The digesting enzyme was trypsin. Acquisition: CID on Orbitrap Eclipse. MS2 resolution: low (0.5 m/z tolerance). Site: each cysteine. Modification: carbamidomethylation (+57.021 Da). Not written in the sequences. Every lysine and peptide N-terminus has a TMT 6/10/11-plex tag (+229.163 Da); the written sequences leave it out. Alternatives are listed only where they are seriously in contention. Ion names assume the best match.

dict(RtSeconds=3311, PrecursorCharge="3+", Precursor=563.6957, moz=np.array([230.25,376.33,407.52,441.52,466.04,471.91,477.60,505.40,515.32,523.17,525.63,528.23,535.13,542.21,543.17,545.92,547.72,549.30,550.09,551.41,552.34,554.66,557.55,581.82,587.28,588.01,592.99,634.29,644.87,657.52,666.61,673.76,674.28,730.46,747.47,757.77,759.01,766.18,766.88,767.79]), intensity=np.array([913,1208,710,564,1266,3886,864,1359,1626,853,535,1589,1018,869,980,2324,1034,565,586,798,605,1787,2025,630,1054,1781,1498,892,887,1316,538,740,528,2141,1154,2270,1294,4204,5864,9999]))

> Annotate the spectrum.
y1 +K: 376.33
y2 +E: 505.40
y3 +E: 634.29
y4 +L: 747.47
y7 2+ +KLE: 674.28
b3 2+ +LKL: 407.52
b4 2+ +E: 471.91
b6 2+ +LE: 592.99
b7 2+ +E: 657.52

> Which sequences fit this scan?
1. LKLELEEK | 99%